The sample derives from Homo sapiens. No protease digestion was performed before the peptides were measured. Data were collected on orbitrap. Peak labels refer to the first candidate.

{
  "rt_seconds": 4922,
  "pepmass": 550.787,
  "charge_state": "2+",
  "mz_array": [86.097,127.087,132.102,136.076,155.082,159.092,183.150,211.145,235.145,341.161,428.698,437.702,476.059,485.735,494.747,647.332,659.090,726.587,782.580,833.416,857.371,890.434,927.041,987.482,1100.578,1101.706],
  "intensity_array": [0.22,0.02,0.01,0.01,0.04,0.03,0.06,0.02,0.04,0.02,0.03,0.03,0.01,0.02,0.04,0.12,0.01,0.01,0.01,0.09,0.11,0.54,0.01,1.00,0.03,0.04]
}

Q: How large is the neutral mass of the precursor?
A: 1099.559 Da, i.e. (m/z − 1.00728) × 2.

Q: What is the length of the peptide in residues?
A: 9 residues long.

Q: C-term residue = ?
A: Residue: leucine or isoleucine (L/I).

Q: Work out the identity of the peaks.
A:
y(1): 132.102
y(5): 647.332
y(6): 833.416
y(7): 890.434
y(8): 987.482
b(2): 211.145
y(8)-NH3²⁺: 485.735
a(2): 183.150
p: 1100.578
internal-PG-CO: 127.087
internal-PG: 155.082
internal-PGW: 341.161
imm. L/I: 86.097
imm. W: 159.092

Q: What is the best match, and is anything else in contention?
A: LPGWMRNNL (confidence 0.99)